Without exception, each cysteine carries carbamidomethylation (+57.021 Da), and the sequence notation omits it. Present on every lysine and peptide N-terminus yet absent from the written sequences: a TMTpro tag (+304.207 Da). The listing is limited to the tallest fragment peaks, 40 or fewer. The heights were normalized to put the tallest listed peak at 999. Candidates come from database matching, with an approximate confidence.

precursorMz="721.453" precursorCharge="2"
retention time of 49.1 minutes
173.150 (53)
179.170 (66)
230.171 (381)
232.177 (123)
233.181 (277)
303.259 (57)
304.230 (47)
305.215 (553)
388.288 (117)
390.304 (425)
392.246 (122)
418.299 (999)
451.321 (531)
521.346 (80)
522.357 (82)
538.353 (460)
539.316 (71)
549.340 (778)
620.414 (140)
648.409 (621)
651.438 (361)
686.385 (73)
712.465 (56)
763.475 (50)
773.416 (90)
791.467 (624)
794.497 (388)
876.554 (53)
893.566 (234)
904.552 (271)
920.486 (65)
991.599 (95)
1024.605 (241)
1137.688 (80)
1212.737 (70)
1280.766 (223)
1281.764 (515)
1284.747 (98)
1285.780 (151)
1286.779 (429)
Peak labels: 451.321 -> y1 +K | 538.353 -> y2 +S | 651.438 -> y3 +L | 794.497 -> y4 +E[+14.0157] | 893.566 -> y5 +V | 1024.605 -> y6 +M | 418.299 -> b1 +L | 549.340 -> b2 +M | 648.409 -> b3 +V | 791.467 -> b4 +E[+14.0157] | 904.552 -> b5 +L | 390.304 -> a1 | 521.346 -> a2 | 620.414 -> a3 | 763.475 -> a4 | 876.554 -> a5 | 305.215 -> whole tag
Ranked matches:
1) LMVE[+14.0157]LSK (prob. 90%)
Modifications: methylation on E4 | Theoretical neutral mass: 1440.8871 Da | Cleavages seen: 6 of 6 | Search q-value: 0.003 | From protein: T-complex protein 1 subunit epsilon (CCT5, P48643) | Residues: 90-96 | Residues whose order the peaks leave open: none

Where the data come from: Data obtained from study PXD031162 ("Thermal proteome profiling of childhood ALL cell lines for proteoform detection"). The sample is from Homo sapiens. Conditions of this sample: material: cells; health: childhood B cell precursor acute lymphoblastic leukemia; extract: soluble protein after heat treatment; fraction: 56. Digestion was done with trypsin. How were the spectra acquired? On Q Exactive HF, using HCD.